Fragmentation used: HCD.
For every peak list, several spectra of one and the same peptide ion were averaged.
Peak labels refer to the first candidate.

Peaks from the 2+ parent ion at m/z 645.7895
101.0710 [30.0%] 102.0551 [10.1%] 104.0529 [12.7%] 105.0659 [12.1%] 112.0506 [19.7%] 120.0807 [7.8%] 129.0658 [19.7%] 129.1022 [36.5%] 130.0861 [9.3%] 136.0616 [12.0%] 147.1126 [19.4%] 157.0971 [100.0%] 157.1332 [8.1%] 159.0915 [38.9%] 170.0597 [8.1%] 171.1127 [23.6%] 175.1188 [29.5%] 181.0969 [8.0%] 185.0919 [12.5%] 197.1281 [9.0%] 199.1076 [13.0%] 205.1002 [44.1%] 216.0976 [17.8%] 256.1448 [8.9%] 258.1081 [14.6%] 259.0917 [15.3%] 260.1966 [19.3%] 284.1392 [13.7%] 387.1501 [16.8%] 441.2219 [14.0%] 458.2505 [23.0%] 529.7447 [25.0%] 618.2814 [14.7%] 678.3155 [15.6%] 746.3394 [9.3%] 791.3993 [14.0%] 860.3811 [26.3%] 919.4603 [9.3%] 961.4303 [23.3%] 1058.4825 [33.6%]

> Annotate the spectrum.
ion	m/z
y1 +R	175.1188
y3 +PW	458.2505
y4 +C[Carbamidomethyl]	618.2814
y5 +Q	746.3394
y6 +N	860.3811
y7 +T	961.4303
y8 +P	1058.4825
y8++	529.7447
y3-NH3	441.2219
a2	205.1002
Q immonium	101.0710
M immonium	104.0529
W immonium	159.0915

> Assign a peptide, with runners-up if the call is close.
TMPTNQC[Carbamidomethyl]PWR (confidence 0.99)